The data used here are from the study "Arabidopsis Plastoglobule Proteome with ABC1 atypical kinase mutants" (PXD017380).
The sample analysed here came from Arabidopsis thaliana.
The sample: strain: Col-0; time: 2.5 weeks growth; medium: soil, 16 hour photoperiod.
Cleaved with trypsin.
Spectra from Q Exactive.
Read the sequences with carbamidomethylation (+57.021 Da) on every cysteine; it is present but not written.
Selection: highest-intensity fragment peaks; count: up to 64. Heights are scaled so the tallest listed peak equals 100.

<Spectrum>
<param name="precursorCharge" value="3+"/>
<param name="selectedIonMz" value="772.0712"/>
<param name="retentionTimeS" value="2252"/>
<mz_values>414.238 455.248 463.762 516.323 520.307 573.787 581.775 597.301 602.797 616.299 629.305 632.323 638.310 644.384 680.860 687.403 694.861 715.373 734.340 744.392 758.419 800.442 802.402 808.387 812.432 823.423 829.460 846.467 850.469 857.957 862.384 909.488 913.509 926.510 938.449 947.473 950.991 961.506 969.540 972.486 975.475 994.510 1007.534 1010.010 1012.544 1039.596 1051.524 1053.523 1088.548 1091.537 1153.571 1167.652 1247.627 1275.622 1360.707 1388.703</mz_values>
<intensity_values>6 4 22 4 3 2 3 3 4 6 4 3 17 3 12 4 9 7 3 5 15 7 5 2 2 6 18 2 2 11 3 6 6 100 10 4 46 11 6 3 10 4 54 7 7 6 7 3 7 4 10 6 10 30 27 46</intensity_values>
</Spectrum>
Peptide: DGKLWDRFEGALPANQLVER
How sure: firm, 99%
Could also be: n/a
Calculated monoisotopic mass: 2313.1866 Da
Mass error: +2.2 ppm
Share of listed intensity explained: 74%
Bond coverage: 12 of 19
Residues whose order the peaks leave open: D1-K3, R7-E9, L17-R20
Peak labels: 926.51 = y8; 1007.53 = y17²⁺; 1388.70 = b12; 950.99 = y16²⁺; 1275.62 = b11; 1360.71 = a12; 463.76 = y8²⁺; 829.46 = y7; 638.31 = b11²⁺; 758.42 = y6; 857.96 = y15²⁺; 1247.63 = a11; 694.86 = b12²⁺; 800.44 = y14²⁺; 1167.65 = y11; 1039.60 = y9; 414.24 = b4; 909.49 = y8-NH3; 947.47 = b17-H2O²⁺; 516.32 = y4; 602.80 = b10²⁺; 455.25 = y8-NH3²⁺; 629.31 = b11-H2O²⁺; 520.31 = y9²⁺; 644.38 = y5; 812.43 = y7-NH3